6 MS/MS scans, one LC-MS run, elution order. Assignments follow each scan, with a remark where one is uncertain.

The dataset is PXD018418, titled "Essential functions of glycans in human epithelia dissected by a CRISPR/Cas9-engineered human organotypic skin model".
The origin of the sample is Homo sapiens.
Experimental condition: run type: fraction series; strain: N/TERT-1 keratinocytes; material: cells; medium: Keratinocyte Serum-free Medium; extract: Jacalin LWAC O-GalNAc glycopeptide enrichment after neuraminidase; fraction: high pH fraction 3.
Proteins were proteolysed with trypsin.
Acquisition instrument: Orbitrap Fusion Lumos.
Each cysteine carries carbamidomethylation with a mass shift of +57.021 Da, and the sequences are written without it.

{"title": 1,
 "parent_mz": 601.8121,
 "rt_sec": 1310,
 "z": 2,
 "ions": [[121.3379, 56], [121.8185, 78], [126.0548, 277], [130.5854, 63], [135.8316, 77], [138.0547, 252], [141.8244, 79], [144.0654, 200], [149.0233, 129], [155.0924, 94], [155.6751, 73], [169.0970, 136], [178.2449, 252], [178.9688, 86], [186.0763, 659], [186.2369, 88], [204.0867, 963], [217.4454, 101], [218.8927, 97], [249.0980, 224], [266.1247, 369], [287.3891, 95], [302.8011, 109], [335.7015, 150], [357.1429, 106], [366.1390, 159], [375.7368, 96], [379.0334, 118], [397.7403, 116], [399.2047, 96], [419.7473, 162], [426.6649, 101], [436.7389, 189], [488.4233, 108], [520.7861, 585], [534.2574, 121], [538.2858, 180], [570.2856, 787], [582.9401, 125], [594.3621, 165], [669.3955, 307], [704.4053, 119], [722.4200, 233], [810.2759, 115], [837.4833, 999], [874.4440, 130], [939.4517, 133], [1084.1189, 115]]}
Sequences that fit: unknown

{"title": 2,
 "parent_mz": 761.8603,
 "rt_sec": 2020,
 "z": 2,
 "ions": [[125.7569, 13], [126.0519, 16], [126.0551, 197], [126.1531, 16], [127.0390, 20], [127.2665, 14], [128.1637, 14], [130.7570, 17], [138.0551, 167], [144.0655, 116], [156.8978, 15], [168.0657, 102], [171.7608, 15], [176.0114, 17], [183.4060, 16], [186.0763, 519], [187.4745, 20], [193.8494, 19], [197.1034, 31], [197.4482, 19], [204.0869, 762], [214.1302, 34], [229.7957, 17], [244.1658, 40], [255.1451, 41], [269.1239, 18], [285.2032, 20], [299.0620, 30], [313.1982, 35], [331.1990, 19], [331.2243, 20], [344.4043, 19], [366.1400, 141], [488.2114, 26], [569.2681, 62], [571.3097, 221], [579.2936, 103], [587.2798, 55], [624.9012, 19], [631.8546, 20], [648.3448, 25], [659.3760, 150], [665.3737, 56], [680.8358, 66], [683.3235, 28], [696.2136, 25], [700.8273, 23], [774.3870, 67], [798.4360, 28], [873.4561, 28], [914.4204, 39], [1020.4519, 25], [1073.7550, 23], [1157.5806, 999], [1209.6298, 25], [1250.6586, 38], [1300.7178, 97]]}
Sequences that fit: no reliable match

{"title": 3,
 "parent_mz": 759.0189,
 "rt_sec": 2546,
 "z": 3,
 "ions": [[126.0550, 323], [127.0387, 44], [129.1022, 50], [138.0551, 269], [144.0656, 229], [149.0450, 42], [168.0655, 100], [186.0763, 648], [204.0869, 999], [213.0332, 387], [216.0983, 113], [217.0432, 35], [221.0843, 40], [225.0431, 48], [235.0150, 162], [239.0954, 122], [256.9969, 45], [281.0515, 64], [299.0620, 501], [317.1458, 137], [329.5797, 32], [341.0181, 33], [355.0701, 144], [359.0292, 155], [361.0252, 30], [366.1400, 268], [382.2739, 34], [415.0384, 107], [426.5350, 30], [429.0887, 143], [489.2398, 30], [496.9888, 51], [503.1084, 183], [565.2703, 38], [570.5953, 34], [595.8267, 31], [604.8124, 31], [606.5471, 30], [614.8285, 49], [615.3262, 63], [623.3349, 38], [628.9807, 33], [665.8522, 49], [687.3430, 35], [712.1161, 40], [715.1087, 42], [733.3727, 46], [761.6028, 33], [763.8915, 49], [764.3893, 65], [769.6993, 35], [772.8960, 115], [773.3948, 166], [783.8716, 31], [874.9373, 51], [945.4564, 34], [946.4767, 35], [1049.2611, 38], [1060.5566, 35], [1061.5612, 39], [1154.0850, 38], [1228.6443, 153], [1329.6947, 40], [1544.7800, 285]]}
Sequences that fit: no reliable match

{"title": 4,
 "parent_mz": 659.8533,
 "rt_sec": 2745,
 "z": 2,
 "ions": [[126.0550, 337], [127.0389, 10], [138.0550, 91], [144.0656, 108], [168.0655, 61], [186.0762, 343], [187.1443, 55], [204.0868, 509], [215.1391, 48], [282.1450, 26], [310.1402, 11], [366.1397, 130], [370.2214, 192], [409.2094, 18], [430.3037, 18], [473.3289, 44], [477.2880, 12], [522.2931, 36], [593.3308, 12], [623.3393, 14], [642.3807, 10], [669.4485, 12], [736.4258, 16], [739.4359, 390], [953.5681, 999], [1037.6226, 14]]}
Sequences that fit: {"T[Glycan:O-HexNAc1Hex1]IPPDVIAK": "probable"}
Share of listed intensity explained: 87%
Identified fragments: 138.0550 HexNAc fragment oxonium; 144.0656 HexNAc fragment oxonium; 168.0655 HexNAc-2H2O oxonium; 186.0762 HexNAc-H2O oxonium; 187.1443 a2; 204.0868 HexNAc oxonium; 215.1391 b2; 310.1402 internal PPD; 366.1397 HexHexNAc oxonium; 370.2214 y7++; 409.2094 internal PPDV; 430.3037 y4; 477.2880 Y0++; 522.2931 internal PPDVI; 593.3308 internal PPDVIA; 623.3393 b6; 642.3807 y6; 736.4258 b7; 739.4359 y7; 953.5681 Y0

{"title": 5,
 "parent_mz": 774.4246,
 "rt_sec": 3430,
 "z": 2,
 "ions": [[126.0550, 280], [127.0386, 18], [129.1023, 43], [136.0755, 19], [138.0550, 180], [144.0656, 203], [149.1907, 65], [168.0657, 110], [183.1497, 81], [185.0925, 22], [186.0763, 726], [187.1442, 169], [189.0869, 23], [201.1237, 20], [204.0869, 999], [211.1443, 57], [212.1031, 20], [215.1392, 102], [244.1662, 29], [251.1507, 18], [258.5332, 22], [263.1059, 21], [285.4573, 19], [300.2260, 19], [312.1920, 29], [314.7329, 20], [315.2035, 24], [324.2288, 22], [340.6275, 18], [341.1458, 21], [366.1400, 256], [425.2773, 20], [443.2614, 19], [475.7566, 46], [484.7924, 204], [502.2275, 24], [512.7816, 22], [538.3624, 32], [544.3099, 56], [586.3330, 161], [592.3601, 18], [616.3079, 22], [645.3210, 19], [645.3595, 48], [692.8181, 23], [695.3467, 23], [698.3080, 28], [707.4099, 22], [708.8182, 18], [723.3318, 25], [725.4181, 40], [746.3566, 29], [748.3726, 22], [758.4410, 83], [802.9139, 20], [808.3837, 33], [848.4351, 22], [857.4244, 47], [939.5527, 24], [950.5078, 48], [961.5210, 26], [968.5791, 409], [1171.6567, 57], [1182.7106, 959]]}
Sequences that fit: {"TLPILTTQAPK + O-linked sugar of composition HexNAc1Hex1 (+365.132 Da) (site open)": "probable"}
Identified fragments: 129.1023 y1-H2O; 138.0550 HexNAc fragment oxonium; 144.0656 HexNAc fragment oxonium; 168.0657 HexNAc-2H2O oxonium; 183.1497 internal LP-CO; 186.0763 HexNAc-H2O oxonium; 187.1442 a2; 204.0869 HexNAc oxonium; 211.1443 internal LP; 215.1392 b2; 244.1662 y2; 312.1920 b3; 315.2035 y3; 324.2288 internal LPI; 366.1400 HexHexNAc oxonium; 425.2773 b4; 443.2614 y4; 484.7924 y9++; 538.3624 b5; 544.3099 y5; 645.3595 y6; 758.4410 y7; 939.5527 b9; 968.5791 y9; 1182.7106 Y0

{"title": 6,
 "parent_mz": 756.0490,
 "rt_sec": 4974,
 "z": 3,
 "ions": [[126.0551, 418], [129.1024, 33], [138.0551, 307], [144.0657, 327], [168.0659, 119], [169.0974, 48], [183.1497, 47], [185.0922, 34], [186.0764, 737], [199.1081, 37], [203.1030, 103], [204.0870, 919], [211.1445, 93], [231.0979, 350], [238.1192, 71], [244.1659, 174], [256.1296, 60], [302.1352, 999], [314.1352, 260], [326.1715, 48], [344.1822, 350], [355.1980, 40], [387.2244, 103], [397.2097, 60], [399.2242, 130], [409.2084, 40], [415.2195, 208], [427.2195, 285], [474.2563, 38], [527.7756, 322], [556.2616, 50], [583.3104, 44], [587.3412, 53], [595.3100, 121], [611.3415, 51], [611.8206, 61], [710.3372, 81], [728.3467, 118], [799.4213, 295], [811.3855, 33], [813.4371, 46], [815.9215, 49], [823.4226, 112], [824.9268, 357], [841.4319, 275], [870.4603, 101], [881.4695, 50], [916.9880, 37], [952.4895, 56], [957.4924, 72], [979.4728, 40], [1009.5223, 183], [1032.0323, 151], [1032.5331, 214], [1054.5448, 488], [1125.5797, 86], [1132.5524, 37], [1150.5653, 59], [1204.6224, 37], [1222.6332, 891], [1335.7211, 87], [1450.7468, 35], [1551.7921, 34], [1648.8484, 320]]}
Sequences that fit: unidentified